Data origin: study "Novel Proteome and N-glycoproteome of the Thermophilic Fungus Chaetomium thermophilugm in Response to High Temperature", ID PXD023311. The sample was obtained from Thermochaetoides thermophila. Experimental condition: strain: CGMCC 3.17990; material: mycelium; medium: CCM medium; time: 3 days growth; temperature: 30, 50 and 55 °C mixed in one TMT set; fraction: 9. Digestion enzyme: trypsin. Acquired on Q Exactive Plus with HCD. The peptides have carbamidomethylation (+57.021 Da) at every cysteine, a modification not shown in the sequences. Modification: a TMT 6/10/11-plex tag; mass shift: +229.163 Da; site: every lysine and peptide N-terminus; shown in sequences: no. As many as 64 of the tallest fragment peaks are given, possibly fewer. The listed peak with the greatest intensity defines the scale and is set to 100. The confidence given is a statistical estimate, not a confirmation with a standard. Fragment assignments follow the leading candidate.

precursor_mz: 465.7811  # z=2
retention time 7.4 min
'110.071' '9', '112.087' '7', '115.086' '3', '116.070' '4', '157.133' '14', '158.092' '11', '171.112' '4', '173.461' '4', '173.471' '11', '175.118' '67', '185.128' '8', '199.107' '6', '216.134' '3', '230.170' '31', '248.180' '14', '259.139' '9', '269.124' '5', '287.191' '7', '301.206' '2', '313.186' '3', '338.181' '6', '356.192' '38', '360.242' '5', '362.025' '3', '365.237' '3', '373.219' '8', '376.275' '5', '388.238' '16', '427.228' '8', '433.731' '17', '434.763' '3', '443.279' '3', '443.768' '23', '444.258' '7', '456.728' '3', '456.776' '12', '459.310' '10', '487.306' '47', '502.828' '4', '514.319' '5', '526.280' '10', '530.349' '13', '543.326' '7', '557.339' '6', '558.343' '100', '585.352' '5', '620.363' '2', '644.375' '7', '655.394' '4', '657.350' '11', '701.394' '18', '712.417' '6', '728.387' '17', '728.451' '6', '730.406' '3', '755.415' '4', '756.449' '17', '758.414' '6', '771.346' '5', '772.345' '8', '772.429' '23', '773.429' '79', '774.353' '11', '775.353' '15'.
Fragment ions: immonium R-NH3 = 112.09; y1-NH3 = 158.09; int(VA) = 171.11; y1 = 175.12; int(PT) = 199.11; tag ion = 230.17; y2-NH3 = 259.14; b1 = 287.19; y3-NH3 = 356.19; a2 = 360.24; y3 = 373.22; b2 = 388.24; y4-NH3 = 427.23; y4 = 444.26; precursor-H2O^2+ = 456.78; a3 = 459.31; b3 = 487.31; a4 = 530.35; y5 = 543.33; b4 = 558.34; y6 = 644.38; b5 = 655.39; a6 = 728.45; b6 = 756.45
Candidates, best first:
1. GTVAPTR (prob. 0.98)
Modified residues: only the fixed ones
Chemical formula: C37[13C]4H72N11[15N]O12
Mass error: -2.2 ppm
Share of listed intensity explained: 54%
Backbone bonds with an ion: 6 of 6
From protein: Oxidoreductase-like protein (CTHT_0016700, G0S2C0)
Location: 21-27
Order taken from the database: none